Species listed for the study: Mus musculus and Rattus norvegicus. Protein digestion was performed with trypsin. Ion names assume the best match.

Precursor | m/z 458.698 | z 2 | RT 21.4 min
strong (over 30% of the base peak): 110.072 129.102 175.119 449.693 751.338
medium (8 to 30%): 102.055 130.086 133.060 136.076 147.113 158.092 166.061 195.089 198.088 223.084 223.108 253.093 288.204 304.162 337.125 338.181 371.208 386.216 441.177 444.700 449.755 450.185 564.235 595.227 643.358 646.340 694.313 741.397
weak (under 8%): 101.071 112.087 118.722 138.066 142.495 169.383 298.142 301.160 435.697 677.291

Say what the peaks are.
175.119 [y1 +R] | 304.162 [y2 +E] | 694.313 [y5 +NFE] | 751.338 [y6 +G] | 166.061 [b1 +[+27.9949]-H] | 223.084 [b2 +G] | 337.125 [b3 +N] | 158.092 [y1-NH3] | 677.291 [y5-NH3] | 595.227 [b5-H2O] | 138.066 [a1] | 195.089 [a2] | 449.693 [precursor-H2O²⁺] | 450.185 [precursor-NH3²⁺] | 102.055 [E immonium] | 110.072 [H immonium] | 112.087 [R-NH3 immonium]

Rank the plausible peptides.
[+27.9949]-HGNFEER
Match confidence: very likely, 85%
Alternatives: something else [long shot, 15%]

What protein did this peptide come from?
Liprin-alpha-3 (Ppfia3, P60469, Mus musculus), residues 392 to 398 (other genes whose proteins hold it: 2).

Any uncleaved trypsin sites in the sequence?
Missed sites: 0.

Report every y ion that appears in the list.
y1, y2, y5 and y6.